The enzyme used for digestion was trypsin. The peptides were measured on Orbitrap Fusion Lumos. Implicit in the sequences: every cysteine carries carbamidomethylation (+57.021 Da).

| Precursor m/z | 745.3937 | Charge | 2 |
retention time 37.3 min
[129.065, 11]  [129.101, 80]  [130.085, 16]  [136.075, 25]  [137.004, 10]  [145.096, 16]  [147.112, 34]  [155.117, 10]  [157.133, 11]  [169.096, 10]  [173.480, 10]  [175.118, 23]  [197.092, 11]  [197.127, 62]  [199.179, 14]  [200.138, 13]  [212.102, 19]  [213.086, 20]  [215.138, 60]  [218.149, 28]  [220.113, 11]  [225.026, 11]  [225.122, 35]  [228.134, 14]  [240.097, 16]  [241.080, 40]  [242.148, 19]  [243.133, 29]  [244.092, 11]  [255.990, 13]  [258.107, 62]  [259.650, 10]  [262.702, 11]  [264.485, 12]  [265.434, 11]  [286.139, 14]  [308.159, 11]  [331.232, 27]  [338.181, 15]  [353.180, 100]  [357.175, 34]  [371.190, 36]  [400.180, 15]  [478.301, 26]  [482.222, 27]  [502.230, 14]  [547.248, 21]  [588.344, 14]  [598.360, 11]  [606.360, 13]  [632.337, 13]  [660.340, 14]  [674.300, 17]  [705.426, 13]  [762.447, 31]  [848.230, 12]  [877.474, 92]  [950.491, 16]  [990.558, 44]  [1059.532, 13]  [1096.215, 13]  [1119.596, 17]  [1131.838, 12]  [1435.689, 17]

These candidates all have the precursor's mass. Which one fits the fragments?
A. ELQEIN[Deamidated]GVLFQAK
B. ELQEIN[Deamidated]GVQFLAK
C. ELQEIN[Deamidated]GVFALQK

Answer: B

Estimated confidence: very high, 99%
Interpreted peaks: 353.180: b3-H2O+ | 877.474: y8+ | 129.101: y1-H2O+ | 258.107: internal QE | 215.138: a2+ | 990.558: y9+ | 371.190: b3+ | 225.122: b2-H2O+ | 147.112: y1+ | 762.447: y7+ | 243.133: b2+ | 218.149: y2+ | 331.232: y3+ | 482.222: b4-H2O+ | 478.301: y4+ | 242.148: internal LQ | 1119.596: y10+ | 240.097: internal QE-H2O | 130.085: y1-NH3+ | 400.180: internal N[Deamidated]GVQ | 286.139: internal IN[Deamidated]G | 228.134: internal VQ | 200.138: y2-H2O+ | 705.426: y6+ | 606.360: y5+